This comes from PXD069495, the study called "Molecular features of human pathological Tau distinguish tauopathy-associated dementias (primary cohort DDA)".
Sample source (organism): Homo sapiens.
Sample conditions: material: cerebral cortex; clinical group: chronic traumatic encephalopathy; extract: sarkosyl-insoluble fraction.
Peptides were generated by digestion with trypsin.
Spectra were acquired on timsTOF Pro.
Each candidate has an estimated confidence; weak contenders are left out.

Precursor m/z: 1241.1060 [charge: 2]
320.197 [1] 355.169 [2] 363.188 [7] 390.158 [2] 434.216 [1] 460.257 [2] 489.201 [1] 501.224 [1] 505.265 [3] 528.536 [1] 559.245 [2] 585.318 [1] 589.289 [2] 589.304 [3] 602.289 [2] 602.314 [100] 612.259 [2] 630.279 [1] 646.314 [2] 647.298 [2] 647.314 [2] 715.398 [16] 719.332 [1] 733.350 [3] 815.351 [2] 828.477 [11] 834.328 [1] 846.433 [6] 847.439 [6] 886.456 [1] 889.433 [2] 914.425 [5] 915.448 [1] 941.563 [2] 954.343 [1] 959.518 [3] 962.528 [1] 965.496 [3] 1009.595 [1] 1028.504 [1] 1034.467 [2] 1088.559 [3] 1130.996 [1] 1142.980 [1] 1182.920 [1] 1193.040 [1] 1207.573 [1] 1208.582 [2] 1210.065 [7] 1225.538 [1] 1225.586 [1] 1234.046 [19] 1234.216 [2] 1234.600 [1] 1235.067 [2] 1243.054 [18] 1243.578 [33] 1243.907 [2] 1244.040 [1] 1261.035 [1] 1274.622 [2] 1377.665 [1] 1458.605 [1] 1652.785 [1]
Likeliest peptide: AKPYEGSILEADC(triox)DILIPAASEK
Confidence: 85%
Lower-ranked matches: other - 15%
Calculated mass: 2480.1992 Da | Error: -0.7 ppm | From protein: Glutamate dehydrogenase 1, mitochondrial (GLUD1, P00367) | Organism: Homo sapiens
Marked peaks: 363.188 -> y3 | 434.216 -> y4 | 460.257 -> b4 | 505.265 -> y5 | 589.304 -> b5 | 602.314 -> y6 | 646.314 -> b6 | 647.298 -> int(PYEGSI) | 715.398 -> y7 | 733.350 -> b7 | 828.477 -> y8 | 846.433 -> b8 | 847.439 -> b8 isotope | 941.563 -> y9 | 959.518 -> b9 | 1088.559 -> b10 | 1207.573 -> y11 | 1274.622 -> b12